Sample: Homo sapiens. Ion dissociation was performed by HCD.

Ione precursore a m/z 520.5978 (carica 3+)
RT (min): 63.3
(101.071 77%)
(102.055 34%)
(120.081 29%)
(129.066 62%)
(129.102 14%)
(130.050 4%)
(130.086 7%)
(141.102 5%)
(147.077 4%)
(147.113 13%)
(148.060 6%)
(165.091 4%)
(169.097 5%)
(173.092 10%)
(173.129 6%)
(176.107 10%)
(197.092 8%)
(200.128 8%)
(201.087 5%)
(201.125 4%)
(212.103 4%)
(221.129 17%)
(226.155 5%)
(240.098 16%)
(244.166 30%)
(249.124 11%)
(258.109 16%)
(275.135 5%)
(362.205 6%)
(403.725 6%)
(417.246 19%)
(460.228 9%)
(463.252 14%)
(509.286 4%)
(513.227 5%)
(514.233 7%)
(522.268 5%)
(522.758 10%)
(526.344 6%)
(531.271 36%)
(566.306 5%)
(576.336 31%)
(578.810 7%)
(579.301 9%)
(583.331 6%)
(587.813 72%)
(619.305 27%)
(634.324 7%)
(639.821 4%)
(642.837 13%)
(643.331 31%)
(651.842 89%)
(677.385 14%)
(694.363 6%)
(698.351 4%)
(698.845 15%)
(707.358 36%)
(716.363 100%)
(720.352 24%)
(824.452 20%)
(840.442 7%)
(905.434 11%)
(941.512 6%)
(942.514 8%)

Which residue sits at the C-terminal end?
E (glutamate).

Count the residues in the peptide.
It contains 14 residues.

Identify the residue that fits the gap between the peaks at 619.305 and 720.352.
Between the peaks lies a gap of 101.047, matching threonine (T), for which the residue mass is 101.048.

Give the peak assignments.
y1 = 148.060; y3 = 417.246; y5 = 619.305; y6 = 720.352; y8 = 905.434; y9^2 = 531.271; y10^2 = 587.813; y11^2 = 651.842; y12^2 = 716.363; b2 = 129.066; b3 = 258.109; y1-18 = 130.050; y9-18^2 = 522.268; y9-17^2 = 522.758; y10-18^2 = 578.810; y10-17^2 = 579.301; y11-18^2 = 642.837; y11-17^2 = 643.331; y12-18^2 = 707.358; b3-18 = 240.098; b7-18 = 694.363; b13-17^2 = 698.351; a2 = 101.071; internal AE-28 = 173.092; internal AE = 201.087; imm(E) = 102.055

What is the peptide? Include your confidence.
GAEQLRGQTSDRLE (99%)